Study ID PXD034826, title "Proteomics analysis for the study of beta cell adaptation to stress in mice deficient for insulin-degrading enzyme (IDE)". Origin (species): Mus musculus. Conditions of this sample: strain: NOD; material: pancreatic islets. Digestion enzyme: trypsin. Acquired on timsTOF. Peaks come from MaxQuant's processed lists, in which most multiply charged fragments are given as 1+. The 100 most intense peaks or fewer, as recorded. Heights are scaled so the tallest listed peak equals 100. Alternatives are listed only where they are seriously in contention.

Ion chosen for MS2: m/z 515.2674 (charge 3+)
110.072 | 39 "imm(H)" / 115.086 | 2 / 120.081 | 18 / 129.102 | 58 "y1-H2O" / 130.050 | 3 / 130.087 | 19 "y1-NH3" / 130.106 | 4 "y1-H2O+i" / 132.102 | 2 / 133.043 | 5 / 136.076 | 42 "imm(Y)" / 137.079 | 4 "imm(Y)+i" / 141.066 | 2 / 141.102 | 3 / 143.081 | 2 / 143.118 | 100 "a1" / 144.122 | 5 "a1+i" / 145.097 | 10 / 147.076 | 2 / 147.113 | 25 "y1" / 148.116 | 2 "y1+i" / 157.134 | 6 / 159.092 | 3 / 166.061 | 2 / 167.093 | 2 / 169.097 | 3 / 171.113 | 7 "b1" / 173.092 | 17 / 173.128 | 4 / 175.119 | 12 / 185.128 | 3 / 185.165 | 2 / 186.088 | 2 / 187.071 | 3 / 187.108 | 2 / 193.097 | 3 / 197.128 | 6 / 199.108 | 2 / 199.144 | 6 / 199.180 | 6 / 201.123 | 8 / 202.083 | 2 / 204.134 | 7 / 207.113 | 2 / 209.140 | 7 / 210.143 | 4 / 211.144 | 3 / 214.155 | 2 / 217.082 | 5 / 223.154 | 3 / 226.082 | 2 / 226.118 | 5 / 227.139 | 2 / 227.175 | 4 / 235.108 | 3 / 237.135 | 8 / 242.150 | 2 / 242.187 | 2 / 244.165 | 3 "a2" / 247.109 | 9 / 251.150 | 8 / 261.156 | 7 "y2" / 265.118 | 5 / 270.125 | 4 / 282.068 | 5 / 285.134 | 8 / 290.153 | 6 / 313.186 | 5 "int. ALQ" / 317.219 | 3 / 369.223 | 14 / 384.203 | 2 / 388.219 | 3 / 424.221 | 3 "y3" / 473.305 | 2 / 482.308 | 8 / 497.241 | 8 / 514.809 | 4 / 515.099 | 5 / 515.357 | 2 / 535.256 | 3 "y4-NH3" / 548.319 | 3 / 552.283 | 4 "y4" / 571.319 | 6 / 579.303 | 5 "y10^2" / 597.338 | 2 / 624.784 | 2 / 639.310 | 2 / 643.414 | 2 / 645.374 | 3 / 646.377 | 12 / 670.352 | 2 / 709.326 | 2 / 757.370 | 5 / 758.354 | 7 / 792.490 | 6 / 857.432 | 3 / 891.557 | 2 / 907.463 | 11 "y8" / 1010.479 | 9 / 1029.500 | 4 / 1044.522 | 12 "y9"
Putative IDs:
1. [Carbamidomethyl]-LTDIHGNALQYNK | 85%
Precursor error: +0.9 ppm
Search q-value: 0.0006
Measured neutral mass: 1542.780 Da